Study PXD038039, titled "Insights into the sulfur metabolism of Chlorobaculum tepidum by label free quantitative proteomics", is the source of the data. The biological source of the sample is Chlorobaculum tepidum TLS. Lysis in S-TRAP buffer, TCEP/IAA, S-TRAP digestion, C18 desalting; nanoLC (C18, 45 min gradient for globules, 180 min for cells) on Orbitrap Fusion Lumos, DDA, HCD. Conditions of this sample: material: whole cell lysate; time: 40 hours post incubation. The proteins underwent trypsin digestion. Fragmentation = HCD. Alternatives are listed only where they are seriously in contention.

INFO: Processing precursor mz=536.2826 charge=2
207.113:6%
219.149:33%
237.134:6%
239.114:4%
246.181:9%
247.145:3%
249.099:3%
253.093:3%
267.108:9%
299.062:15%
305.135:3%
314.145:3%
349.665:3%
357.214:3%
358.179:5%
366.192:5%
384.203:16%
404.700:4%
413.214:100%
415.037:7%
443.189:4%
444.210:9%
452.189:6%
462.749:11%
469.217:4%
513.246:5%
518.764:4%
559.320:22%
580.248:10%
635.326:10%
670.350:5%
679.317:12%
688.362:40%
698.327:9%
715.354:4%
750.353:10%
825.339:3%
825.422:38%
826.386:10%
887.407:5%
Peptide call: FVHEGQQVK - very high, 99%
Modifications: none
Intensity explained: 76%
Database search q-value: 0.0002
Taxon: Chlorobaculum tepidum
Precursor neutral mass: 1070.551 Da
Residues whose order the peaks leave open: G5-Q6, V8-K9
Explained peaks: a2 (219.149), int(VH) (237.134), int(HE-CO) (239.114), y2 (246.181), b2 (247.145), int(HE-H2O) (249.099), int(HE) (267.108), int(GQQ) (314.145), b6(2+) (349.665), y3-NH3 (357.214), b3-H2O (366.192), b3 (384.203), y7-NH3(2+) (404.700), y7(2+) (413.214), int(EGQQ) (443.189), int(HEGQ) (452.189), y8(2+) (462.749), b4 (513.246), y5 (559.320), y6-H2O (670.350), y6 (688.362), b6 (698.327), y7 (825.422), b7 (826.386)